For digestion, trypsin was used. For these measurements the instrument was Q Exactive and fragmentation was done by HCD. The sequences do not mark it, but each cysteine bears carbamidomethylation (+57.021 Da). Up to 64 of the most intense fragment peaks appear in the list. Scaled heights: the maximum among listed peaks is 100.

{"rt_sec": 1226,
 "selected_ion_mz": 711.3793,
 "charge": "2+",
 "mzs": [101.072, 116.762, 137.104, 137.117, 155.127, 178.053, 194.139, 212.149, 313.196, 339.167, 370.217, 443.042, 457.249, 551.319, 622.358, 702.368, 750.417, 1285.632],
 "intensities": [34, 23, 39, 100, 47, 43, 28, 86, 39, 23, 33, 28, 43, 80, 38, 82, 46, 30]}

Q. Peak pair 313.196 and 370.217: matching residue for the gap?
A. Spacing 57.021 -> glycine (G), residue mass 57.021.

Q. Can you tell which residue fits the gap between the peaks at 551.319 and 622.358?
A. It works out to 71.039, which fits alanine (A) (residue mass 71.037).

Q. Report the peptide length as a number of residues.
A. 14 residues.

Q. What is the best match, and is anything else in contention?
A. GR(+10.01)DVIAQSQSGTGK(+8.01) [high]

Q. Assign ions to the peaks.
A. 101.072 is imm(Q); 137.117 is y1-H2O+; 155.127 is y1+; 194.139 is y2-H2O+; 212.149 is y2+; 313.196 is y3+; 339.167 is b3+; 370.217 is y4+; 457.249 is y5+; 551.319 is b5+; 622.358 is b6+; 702.368 is p-H2O++; 750.417 is b7+

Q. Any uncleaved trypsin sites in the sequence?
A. Zero missed sites.

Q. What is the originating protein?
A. Eukaryotic initiation factor 4A-III (EIF4A3, P38919, Homo sapiens), residues 75 to 88.

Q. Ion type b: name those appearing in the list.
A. b3, b5, b6 and b7.

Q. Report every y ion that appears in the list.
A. y1, y2, y3, y4 and y5.